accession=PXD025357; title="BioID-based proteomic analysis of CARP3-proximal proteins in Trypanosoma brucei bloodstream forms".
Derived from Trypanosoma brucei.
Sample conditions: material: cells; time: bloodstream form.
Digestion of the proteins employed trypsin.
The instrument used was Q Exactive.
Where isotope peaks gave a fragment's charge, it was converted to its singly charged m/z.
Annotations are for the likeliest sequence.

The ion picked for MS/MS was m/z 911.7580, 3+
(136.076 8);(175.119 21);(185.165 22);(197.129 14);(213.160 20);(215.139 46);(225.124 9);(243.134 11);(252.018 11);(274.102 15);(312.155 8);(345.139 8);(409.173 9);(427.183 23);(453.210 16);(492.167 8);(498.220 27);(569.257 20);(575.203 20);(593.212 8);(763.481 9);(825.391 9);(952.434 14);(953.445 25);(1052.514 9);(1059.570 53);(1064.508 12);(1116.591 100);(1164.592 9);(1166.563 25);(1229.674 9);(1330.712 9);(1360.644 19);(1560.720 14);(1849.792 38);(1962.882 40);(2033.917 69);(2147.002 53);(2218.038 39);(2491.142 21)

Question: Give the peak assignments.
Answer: 175.119 y1 +R, 453.210 y3 +YD, 825.391 y6 +C[Carbamidomethyl]LV, 953.445 y7 +Q, 1052.514 y8 +V, 1166.563 y9 +N, 1360.644 y11 +GH, 1560.720 y13 +AE, 1849.792 y15 +C[Carbamidomethyl]E, 1962.882 y16 +I, 2033.917 y17 +A, 2147.002 y18 +L, 2218.038 y19 +A, 2491.142 y22 +SDA, 243.134 b2 +EL, 225.124 b2-H2O, 312.155 b3-H2O, 427.183 b4-H2O, 498.220 b5-H2O, 569.257 b6-H2O, 215.139 a2, 185.165 int(LV-CO), 213.160 int(LV), 274.102 int(SDA), 345.139 int(SDAA), 136.076 Imm-Y

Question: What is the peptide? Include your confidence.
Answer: ELSDAALAIC[Carbamidomethyl]EAEGHNVQC[Carbamidomethyl]LVYDR - 0.99

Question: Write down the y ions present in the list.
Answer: y1, y3, y6, y7, y8, y9, y11, y13, y15, y16, y17, y18, y19 and y22.

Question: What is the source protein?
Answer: Acetyl-coenzyme A synthetase (Tb08.26A17.430, Q57XD7), residues 216 to 239.